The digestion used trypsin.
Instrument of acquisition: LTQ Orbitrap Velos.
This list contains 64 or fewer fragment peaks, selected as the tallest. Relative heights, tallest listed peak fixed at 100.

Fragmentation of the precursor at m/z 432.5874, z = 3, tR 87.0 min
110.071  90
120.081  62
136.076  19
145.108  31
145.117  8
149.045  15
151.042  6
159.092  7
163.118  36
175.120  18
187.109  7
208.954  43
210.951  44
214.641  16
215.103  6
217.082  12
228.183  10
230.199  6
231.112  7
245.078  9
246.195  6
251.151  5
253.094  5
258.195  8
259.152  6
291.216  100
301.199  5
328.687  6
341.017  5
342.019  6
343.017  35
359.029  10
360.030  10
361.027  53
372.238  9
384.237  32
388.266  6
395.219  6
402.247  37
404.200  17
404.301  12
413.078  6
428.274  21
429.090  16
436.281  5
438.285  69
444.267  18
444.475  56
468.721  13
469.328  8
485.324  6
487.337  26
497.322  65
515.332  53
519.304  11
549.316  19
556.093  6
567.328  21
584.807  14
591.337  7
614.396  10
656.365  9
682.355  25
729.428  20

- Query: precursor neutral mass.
  1294.740 Da = 3 × (m/z − 1.00728).

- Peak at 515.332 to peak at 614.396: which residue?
  Delta = 99.064; match: valine (V) (residue mass 99.068).

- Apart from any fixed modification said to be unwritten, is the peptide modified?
  Yes. On the peptide: an iTRAQ 4-plex tag on the N-terminus and an iTRAQ 4-plex tag on K9.

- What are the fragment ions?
  y1 291.216
y2 438.285
y3 567.328
y4 682.355
b1 258.195
b3 402.247
b4 515.332
b5 614.396
b6 729.428
y3-H2O 549.316
b3-H2O 384.237
b4-H2O 497.322
a1 230.199
a4 487.337
Imm-F 120.081

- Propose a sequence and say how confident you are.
  1) [iTRAQ4plex]-LGSLVDEFK[iTRAQ4plex] (almost certain)

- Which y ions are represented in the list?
  y1, y2, y3 and y4.

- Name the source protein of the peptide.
  X-ray repair cross-complementing protein 6 (XRCC6, P12956), residues 518 to 526.

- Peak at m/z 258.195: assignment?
  m/z 258.195 is b1: the first residue (L), charge 1+.

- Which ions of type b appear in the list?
  b1, b3, b4, b5 and b6.